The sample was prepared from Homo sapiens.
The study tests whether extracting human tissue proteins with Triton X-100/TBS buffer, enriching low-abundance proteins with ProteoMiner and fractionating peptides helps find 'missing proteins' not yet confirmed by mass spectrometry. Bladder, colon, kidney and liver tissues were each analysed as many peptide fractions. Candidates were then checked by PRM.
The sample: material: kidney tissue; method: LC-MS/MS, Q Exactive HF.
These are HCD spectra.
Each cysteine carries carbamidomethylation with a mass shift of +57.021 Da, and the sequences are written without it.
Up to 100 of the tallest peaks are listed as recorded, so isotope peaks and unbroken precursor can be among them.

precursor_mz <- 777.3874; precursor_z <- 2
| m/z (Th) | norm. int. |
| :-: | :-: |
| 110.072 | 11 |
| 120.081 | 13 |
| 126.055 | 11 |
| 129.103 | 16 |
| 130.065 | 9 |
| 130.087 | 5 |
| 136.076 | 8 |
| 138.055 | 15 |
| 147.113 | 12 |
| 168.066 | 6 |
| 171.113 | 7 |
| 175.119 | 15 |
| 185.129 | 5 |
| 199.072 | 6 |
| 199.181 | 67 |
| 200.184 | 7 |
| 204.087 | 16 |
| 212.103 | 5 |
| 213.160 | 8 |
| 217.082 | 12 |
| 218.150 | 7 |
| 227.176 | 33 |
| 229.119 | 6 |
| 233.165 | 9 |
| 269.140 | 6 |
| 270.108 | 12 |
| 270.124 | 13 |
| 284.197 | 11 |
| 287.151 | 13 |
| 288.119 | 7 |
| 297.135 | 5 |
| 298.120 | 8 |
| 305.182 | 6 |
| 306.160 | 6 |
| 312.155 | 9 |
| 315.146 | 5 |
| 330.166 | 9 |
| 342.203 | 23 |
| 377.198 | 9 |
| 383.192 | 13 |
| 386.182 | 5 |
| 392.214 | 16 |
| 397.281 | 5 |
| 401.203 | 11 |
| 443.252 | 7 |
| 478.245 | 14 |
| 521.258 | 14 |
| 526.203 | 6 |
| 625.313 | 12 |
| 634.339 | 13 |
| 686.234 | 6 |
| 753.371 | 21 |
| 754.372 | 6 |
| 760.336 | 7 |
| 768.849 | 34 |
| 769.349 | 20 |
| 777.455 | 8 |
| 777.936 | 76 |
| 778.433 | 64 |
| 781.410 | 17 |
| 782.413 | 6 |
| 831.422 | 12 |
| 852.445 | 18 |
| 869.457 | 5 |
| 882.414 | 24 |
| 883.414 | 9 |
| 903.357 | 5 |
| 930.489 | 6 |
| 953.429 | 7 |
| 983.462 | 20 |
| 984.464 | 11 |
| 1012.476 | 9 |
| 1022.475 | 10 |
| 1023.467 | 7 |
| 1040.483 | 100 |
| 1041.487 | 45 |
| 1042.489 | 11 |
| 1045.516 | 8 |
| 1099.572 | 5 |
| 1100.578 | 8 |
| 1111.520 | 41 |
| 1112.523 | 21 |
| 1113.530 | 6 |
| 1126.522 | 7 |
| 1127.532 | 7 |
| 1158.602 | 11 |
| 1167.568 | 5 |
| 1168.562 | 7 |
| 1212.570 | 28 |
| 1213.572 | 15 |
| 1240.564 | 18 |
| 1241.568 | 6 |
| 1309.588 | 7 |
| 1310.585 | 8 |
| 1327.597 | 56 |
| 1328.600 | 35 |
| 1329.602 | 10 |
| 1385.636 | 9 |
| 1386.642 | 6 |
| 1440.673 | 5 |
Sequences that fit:
* ILDTAGTEQFTAMR (confidence 99%)
PTMs: none
Chemical formula: C66H108N18O23S
Monoisotopic mass: 1552.7555 Da
Explained intensity: 53%
Backbone bonds with an ion: 13 of 13
Precursor neutral mass: 1552.760 Da
Order not shown by the fragments: none
Annotated peaks: immonium F (120.081) | y1 (175.119) | internal DT-H2O (199.072) | a2 (199.181) | a2 iso1 (200.184) | internal DT (217.082) | b2 (227.176) | internal LD (229.119) | internal DTA-H2O (270.108) | internal DTA (288.119) | y2 (306.160) | internal LDT-H2O (312.155) | internal LDT (330.166) | b3 (342.203) | y3 (377.198) | internal LDTA (401.203) | b4 (443.252) | y4 (478.245) | y5 (625.313) | y6 (753.371) | y6 iso1 (754.372) | y7 (882.414) | y7 iso1 (883.414) | y8 (983.462) | y8 iso1 (984.464) | y9-H2O (1022.475) | y9 (1040.483) | y9 iso1 (1041.487) | y9 iso2 (1042.489) | y10 (1111.520) | y10 iso1 (1112.523) | y10 iso2 (1113.530) | y11 (1212.570) | y11 iso1 (1213.572) | y12-H2O (1309.588) | y12-H2O iso1 (1310.585) | y12 (1327.597) | y12 iso1 (1328.600) | y12 iso2 (1329.602) | y13 (1440.673)